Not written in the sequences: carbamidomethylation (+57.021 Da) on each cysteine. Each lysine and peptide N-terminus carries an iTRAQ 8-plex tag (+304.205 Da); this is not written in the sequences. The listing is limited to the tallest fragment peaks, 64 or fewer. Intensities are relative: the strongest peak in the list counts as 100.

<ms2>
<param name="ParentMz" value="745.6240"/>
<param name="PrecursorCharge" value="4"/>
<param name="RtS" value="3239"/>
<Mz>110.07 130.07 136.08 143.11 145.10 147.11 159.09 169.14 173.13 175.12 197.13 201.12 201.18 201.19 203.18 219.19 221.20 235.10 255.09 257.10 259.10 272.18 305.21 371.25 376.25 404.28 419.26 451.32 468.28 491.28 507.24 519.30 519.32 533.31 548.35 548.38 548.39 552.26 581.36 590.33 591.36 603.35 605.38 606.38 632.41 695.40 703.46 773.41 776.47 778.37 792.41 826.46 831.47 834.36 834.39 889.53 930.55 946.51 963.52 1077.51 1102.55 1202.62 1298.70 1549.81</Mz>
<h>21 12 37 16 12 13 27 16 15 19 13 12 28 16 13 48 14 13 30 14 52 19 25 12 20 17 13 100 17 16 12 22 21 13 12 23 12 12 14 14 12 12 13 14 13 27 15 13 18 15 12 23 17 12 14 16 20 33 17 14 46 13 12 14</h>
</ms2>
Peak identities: 1102.55: b6, 136.08: Y immonium, 946.51: y8, 695.40: b3, 305.21: intact tag, 826.46: b4, 272.18: y2, 175.12: y1, 468.28: b1, 581.36: b2, 1077.51: y20++, 1298.70: b8
Rank 1: YLNMFEVPVANGSGSYPYSLDVPR (confidence 90%)
PTMs: only the fixed ones
Matched intensity: 23%
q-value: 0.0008
Neutral mass: 2978.467 Da
Stretches of unproven order: F5-E6, V7-P8, V9-Y16, P17-V22

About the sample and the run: Sample species: Arachis hypogaea. Conditions of this sample: run type: fraction series; material: shell; extract: high-pH reversed-phase peptide fraction; itraq channels: mixed treatment conditions. Cleavage enzyme: trypsin. Spectra were acquired on TripleTOF 5600.